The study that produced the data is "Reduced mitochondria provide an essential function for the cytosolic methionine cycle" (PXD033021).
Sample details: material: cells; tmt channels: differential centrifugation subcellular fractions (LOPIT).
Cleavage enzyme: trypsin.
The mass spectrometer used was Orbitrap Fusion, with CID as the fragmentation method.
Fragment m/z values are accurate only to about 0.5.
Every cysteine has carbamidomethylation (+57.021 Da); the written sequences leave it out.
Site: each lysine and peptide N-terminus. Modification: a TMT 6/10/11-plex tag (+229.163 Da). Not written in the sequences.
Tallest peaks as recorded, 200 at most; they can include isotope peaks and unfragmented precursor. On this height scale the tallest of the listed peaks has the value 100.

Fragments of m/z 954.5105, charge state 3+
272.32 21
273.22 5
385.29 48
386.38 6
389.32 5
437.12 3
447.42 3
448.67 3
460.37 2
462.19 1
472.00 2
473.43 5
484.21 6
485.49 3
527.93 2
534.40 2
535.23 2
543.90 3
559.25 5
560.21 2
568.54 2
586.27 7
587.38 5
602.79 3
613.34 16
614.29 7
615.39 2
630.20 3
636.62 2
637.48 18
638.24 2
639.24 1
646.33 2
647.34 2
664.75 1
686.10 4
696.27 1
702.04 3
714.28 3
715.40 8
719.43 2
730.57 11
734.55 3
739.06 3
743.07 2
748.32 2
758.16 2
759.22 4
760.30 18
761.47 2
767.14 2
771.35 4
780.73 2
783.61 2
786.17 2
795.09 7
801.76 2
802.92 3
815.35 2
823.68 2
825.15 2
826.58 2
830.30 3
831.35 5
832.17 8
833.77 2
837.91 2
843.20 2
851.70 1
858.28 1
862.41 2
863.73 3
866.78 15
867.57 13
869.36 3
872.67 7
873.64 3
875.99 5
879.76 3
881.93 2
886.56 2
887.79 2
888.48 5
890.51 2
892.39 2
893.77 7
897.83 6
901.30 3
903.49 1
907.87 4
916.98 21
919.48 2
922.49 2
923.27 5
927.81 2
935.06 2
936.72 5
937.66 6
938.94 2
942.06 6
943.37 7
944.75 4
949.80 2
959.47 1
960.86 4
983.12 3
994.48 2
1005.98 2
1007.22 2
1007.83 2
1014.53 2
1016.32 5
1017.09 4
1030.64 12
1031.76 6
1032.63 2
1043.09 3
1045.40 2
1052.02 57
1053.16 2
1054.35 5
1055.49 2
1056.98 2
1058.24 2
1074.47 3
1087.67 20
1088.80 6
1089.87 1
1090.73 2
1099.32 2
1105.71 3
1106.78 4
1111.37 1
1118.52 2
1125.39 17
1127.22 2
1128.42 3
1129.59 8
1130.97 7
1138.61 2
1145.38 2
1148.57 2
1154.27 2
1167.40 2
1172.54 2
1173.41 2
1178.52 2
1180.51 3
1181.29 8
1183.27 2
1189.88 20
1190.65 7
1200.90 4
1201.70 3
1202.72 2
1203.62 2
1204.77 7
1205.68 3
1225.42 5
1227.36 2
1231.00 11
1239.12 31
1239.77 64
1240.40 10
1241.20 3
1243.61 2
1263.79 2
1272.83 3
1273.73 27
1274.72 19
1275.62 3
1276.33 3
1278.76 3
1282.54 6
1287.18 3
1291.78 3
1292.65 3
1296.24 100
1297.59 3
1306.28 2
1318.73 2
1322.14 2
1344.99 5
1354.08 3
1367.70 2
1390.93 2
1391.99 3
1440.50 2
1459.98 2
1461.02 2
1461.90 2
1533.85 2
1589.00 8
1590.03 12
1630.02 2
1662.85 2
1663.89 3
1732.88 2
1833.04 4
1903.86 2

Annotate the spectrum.
y2 272.32
y3 385.29
y3+i 386.38
b3 473.43
y5 613.34
y5+i 614.29
b10²⁺ 637.48
y6 760.30
y6+i 761.47
y14²⁺ 795.09
b14²⁺ 866.78
b7 872.67
b7+i 873.64
y9 1030.64
y9+i 1031.76
b18²⁺ 1052.02
b9 1087.67
b9+i 1088.80
b19²⁺ 1125.39
b20²⁺ 1189.88
b21²⁺ 1239.12
b10 1273.73
b10+i 1274.72
y14 1589.00
b14 1732.88

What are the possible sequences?
AATIQGTSQWPYQAVAQAFEVIPR
ID confidence: firm